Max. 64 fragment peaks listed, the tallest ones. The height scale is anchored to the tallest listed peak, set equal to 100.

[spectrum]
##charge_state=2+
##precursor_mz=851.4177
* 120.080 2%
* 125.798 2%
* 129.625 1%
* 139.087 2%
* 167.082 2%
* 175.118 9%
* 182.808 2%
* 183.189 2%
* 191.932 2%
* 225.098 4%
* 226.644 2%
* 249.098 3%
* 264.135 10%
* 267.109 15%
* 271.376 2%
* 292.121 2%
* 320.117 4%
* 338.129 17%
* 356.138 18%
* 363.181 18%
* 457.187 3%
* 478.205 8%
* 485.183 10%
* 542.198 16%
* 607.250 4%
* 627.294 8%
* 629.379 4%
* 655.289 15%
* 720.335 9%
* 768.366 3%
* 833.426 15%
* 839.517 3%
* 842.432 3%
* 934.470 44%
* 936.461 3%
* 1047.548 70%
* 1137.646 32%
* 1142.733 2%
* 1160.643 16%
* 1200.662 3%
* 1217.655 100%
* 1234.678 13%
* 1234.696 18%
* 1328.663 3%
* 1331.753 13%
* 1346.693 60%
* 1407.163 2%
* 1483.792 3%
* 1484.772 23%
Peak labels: y11 = 1217.66, y9 = 1047.55, y12 = 1346.69, y8 = 934.47, y3 = 363.18, b3 = 356.14, b3-H2O = 338.13, y10 = 1160.64, b5 = 542.20, b6 = 655.29, y7 = 833.43, HE internal = 267.11, b4 = 485.18, y6 = 720.34, y1 = 175.12, y4 = 478.21, a6 = 627.29, y5 = 607.25, SH internal = 225.10, b7 = 768.37, HE-H2O internal = 249.10, a4 = 457.19, y12-H2O = 1328.66
Top candidate: MSHEGILTILEDMGR
Probability: 99%
PTMs: none; Molecular formula: C71H120N20O24S2; Monoisotopic mass: 1700.8226 Da; Error: -1.0 ppm; Protein match: Vacuolar protein-sorting-associated protein 25 (LOC113501516, A0A7E5WCQ0); Organism: Trichoplusia ni; Observed mass: 1700.821 Da; Order not shown by the fragments: M1-H3, M13-G14

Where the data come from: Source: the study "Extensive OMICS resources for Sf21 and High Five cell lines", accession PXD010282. The study covers Spodoptera frugiperda and Trichoplusia ni. Sample details: strain: High Five; material: cells; extract: tryptic peptides, high pH reversed-phase prefractionated; method: MaxQuant Andromeda peak list, HCD FTMS. Enzymatic digestion was performed using trypsin. Where isotope peaks gave a fragment's charge, it was converted to its singly charged m/z.